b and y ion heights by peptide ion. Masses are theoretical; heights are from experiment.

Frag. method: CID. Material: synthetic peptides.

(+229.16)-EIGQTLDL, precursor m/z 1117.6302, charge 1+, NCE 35
(359.213,0.250) <b1>
(360.213,0.100) <y3>
(472.297,0.320) <b2>
(529.318,0.170) <b3>
(646.341,0.020) <y6>
(657.377,0.410) <b4>
(758.425,0.480) <b5>
(759.425,0.880) <y7>
(871.509,0.320) <b6>
(986.536,1.000) <b7>

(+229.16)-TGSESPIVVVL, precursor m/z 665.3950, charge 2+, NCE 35
(231.170,0.273) <y2>
(330.239,0.182) <y3>
(639.444,0.182) <y6>
(691.346,0.091) <b5>
(901.483,0.182) <b7>
(1000.551,0.819) <b8>
(1099.620,1.000) <b9>

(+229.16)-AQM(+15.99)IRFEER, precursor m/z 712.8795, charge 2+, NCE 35
(301.207,0.024) <b1>
(304.162,1.000) <y2>
(429.266,0.049) <b2>
(433.204,0.024) <y3>
(496.781,0.024) <b6 2+>
(561.302,0.049) <b7 2+>
(562.779,0.049) <y8 2+>
(576.301,0.049) <b3>
(580.273,0.171) <y4>
(625.824,0.390) <b8 2+>
(689.385,0.122) <b4>
(736.374,0.049) <y5>
(845.486,0.073) <b5>
(849.458,0.049) <y6>
(992.555,0.049) <b6>
(1121.598,0.805) <b7>
(1124.552,0.024) <y8>
(1250.640,0.342) <b8>

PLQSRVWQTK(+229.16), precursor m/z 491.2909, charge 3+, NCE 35
(211.144,0.070) <b2>
(339.203,0.050) <b3>
(341.206,0.020) <b6 2+>
(376.276,0.130) <y1>
(396.234,0.030) <y4 2+>
(426.235,0.020) <b4>
(434.245,0.080) <b7 2+>
(445.768,0.010) <y5 2+>
(477.323,0.250) <y2>
(498.275,0.050) <b8 2+>
(523.819,0.030) <y6 2+>
(548.799,0.050) <b9 2+>
(567.335,0.170) <y7 2+>
(582.336,0.020) <b5>
(605.382,0.050) <y3>
(631.364,1.000) <y8 2+>
(681.404,0.040) <b6>
(687.906,0.200) <y9 2+>
(791.461,0.010) <y4>
(867.484,0.020) <b7>

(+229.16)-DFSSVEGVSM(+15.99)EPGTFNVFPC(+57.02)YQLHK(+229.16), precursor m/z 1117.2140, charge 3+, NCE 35
(345.197,0.050) <b1>
(376.276,0.150) <y1>
(377.742,0.020) <y4 2+>
(459.274,0.020) <y5 2+>
(492.266,0.020) <b2>
(513.335,0.120) <y2>
(539.289,0.010) <y6 2+>
(579.298,0.060) <b3>
(587.816,0.190) <y7 2+>
(626.419,0.090) <y3>
(661.350,0.150) <y8 2+>
(666.330,0.050) <b4>
(710.884,0.020) <y9 2+>
(754.477,0.040) <y4>
(765.398,0.110) <b5>
(767.906,0.050) <y10 2+>
(841.440,0.040) <y11 2+>
(891.964,0.050) <y12 2+>
(894.441,0.210) <b6>
(917.541,0.070) <y5>
(920.474,0.030) <y13 2+>
(951.462,0.150) <b7>
(969.001,0.480) <y14 2+>
(1033.522,0.110) <y15 2+>
(1050.531,0.470) <b8>
(1077.571,0.090) <y6>
(1137.562,0.100) <b9>
(1150.556,0.080) <y17 2+>
(1174.624,1.000) <y7>
(1200.090,0.010) <y18 2+>
(1228.601,0.080) <y19 2+>
(1284.598,0.090) <b10>
(1293.122,0.020) <y20 2+>
(1321.693,0.450) <y8>
(1342.656,0.020) <y21 2+>
(1386.172,0.040) <y22 2+>
(1413.641,0.480) <b11>
(1420.761,0.090) <y9>
(1429.688,0.030) <y23 2+>
(1487.683,0.080) <b24 2+>
(1503.222,0.030) <y24 2+>
(1534.804,0.110) <y10>
(1567.715,0.030) <b13>
(1668.762,0.030) <b14>
(1681.872,0.040) <y11>
(1815.831,0.030) <b15>
(1929.874,0.020) <b16>
(1936.994,0.050) <y14>

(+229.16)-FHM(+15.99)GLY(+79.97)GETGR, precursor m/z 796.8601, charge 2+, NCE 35
(232.140,0.050) <y2>
(333.188,0.500) <y3>
(377.239,0.610) <b1>
(416.223,0.020) <b5 2+>
(462.231,0.030) <y4>
(466.697,0.010) <y8 2+>
(514.298,0.650) <b2>
(519.252,0.160) <y5>
(537.738,0.050) <b6 2+>
(540.215,0.020) <y9 2+>
(566.248,0.030) <b7 2+>
(608.744,0.150) <y10 2+>
(630.770,0.040) <b8 2+>
(661.333,0.380) <b3>
(681.294,0.090) <b9 2+>
(709.804,0.090) <b10 2+>
(718.354,0.330) <b4>
(762.282,0.220) <y6>
(831.438,0.150) <b5>
(875.366,0.150) <y7>
(932.387,1.000) <y8>
(1074.468,0.110) <b6>
(1079.423,0.310) <y9>
(1131.490,0.040) <b7>
(1216.482,0.360) <y10>
(1260.532,0.390) <b8>
(1361.580,0.020) <b9>
(1418.601,0.090) <b10>

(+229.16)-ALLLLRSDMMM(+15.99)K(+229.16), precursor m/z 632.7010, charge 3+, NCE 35
(455.326,0.143) <b6 2+>
(523.311,0.143) <y2>
(556.355,1.000) <b8 2+>
(785.392,0.286) <y4>

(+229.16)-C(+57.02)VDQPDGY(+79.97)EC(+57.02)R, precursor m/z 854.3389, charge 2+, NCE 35
(335.150,0.060) <y2>
(390.201,0.080) <b1>
(464.192,0.010) <y3>
(489.269,0.170) <b2>
(604.296,1.000) <b3>
(610.208,0.020) <y9 2+>
(707.222,0.020) <y4>
(732.355,0.260) <b4>
(764.243,0.670) <y5>
(829.408,0.050) <b5>
(879.270,0.040) <y6>
(944.435,0.530) <b6>
(976.323,0.200) <y7>
(1001.456,0.020) <b7>
(1104.382,0.030) <y8>
(1219.409,0.050) <y9>
(1244.486,0.030) <b8>
(1318.477,0.040) <y10>
(1373.528,0.060) <b9>
(1533.559,0.030) <b10>

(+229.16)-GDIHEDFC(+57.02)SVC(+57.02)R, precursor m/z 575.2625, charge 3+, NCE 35
(175.119,0.020) <y1>
(287.192,0.020) <b1>
(326.684,0.230) <b4 2+>
(335.150,0.050) <y2>
(391.206,0.150) <b5 2+>
(402.219,0.990) <b2>
(414.678,0.010) <y6 2+>
(434.218,0.050) <y3>
(448.719,0.410) <b6 2+>
(472.192,0.010) <y7 2+>
(515.303,0.330) <b3>
(521.250,0.180) <y4>
(522.253,0.220) <b7 2+>
(536.713,0.050) <y8 2+>
(602.269,0.070) <b8 2+>
(605.242,0.170) <y9 2+>
(645.785,0.030) <b9 2+>
(652.362,0.200) <b4>
(661.784,1.000) <y10 2+>
(681.281,0.240) <y5>
(775.334,0.080) <b11 2+>
(781.404,0.010) <b5>
(828.349,0.200) <y6>
(943.376,0.230) <y7>
(1072.419,0.240) <y8>